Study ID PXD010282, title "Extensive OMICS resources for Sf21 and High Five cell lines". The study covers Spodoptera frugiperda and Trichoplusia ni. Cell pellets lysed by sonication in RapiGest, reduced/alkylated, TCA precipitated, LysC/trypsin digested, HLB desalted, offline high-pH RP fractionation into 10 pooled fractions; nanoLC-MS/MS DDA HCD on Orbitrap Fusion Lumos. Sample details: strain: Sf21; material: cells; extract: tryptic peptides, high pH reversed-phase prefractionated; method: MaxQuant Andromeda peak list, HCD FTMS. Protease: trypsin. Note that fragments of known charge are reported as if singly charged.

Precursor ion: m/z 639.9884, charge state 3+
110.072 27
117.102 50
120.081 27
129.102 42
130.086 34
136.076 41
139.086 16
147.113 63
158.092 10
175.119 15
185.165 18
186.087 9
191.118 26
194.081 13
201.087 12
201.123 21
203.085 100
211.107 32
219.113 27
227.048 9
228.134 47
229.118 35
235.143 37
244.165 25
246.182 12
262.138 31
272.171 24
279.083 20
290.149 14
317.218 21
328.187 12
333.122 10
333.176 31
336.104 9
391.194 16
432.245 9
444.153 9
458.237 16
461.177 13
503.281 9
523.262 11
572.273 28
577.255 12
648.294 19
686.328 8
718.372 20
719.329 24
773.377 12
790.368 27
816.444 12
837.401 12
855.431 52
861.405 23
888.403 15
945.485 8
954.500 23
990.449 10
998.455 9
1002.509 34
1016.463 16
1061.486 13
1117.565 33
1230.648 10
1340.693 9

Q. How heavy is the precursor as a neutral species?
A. The value is 1916.943 Da, the product of (m/z − 1.00728) and 3.

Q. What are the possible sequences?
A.
* VQNAM[Oxidation]QLYVHSQAVADK, 99%

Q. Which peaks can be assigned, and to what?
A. 110.072 = Imm-H; 129.102 = y1-H2O; 130.086 = y1-NH3; 136.076 = Imm-Y; 147.113 = y1; 211.107 = b2-NH3; 228.134 = b2; 262.138 = y2; 333.122 = int. NAM[Oxidation]; 333.176 = y3; 432.245 = y4; 461.177 = int. QNAM[Oxidation]; 503.281 = y5; 718.372 = y7; 837.401 = y15-NH3++; 855.431 = y8; 954.500 = y9; 1117.565 = y10; 1230.648 = y11; 1340.693 = y12-H2O

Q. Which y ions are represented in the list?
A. y1, y2, y3, y4, y5, y7, y8, y9, y10 and y11.